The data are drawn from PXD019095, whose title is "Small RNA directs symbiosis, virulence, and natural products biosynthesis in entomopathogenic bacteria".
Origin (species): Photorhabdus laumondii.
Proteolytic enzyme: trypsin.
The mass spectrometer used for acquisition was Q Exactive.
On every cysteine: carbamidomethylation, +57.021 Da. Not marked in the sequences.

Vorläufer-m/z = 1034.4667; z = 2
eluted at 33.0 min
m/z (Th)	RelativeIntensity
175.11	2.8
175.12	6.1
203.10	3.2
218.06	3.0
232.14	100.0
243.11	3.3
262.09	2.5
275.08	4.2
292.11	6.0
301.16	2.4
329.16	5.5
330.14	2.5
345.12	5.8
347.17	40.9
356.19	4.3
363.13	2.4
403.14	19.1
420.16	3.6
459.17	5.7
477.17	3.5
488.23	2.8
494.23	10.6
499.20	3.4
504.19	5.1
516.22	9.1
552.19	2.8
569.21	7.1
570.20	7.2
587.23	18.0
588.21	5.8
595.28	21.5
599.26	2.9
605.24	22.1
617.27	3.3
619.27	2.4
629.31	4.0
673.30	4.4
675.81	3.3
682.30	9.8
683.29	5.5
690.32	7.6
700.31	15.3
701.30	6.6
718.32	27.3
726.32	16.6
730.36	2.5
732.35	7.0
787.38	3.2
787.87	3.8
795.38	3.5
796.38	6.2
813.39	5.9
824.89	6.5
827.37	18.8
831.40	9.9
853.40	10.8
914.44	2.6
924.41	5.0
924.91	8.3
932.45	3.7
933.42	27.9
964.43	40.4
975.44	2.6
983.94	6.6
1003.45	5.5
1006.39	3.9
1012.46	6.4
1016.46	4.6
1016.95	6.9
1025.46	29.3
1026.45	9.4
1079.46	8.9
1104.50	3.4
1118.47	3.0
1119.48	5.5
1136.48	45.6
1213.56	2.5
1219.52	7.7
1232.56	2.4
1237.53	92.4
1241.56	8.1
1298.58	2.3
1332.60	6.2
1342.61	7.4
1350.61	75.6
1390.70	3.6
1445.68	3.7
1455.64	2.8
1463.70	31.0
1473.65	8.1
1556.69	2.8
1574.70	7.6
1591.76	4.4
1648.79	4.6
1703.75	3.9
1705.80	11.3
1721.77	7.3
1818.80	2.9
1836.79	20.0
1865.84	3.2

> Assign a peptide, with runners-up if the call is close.
  TTCGGQIITGDHTMTFN[Deamidated]GR: confident

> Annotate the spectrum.
- 175.11: a2
- 175.12: y1
- 203.10: b2
- 218.06: int. CG
- 232.14: y2
- 243.11: int. GGQ
- 262.09: int. TC
- 275.08: int. CGG
- 329.16: y3-H2O
- 330.14: y3-NH3
- 345.12: b3-H2O
- 347.17: y3
- 356.19: int. GGQI
- 363.13: b3
- 403.14: int. CGGQ
- 420.16: b4
- 459.17: b5-H2O
- 477.17: b5
- 494.23: y4
- 587.23: b6-H2O
- 588.21: b6-NH3
- 595.28: y5
- 605.24: b6
- 619.27: y11 2+
- 675.81: y12 2+
- 690.32: a7
- 700.31: b7-H2O
- 701.30: b7-H2O 13C
- 718.32: b7
- 726.32: y6
- 732.35: y13 2+
- 787.38: y14-H2O 2+
- 787.87: y14-H2O 2+ 13C
- 796.38: y14 2+
- 813.39: b8-H2O
- 824.89: y15 2+
- 827.37: y7
- 831.40: b8
- 853.40: y16 2+
- 914.44: b9-H2O
- 924.41: y17-H2O 2+
- 924.91: y17-NH3 2+
- 932.45: b9
- 933.42: y17 2+
- 964.43: y8
- 975.44: y18-NH3 2+
- 983.94: y18 2+
- 1025.46: parent-H2O 2+
- 1079.46: y9
- 1104.50: b11
- 1118.47: y10-H2O
- 1136.48: y10
- 1213.56: a12
- 1219.52: y11-H2O
- 1237.53: y11
- 1241.56: b12
- 1332.60: y12-H2O
- 1342.61: b13
- 1350.61: y12
- 1445.68: y13-H2O
- 1455.64: b14-H2O
- 1463.70: y13
- 1473.65: b14
- 1556.69: b15-H2O
- 1574.70: b15
- 1591.76: y14
- 1648.79: y15
- 1703.75: b16-H2O
- 1705.80: y16
- 1721.77: b16
- 1818.80: b17-H2O
- 1836.79: b17
- 1865.84: y17

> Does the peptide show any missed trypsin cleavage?
No, none.

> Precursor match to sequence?
The theoretical m/z is 1034.4648, which gives an error of +1.9 ppm.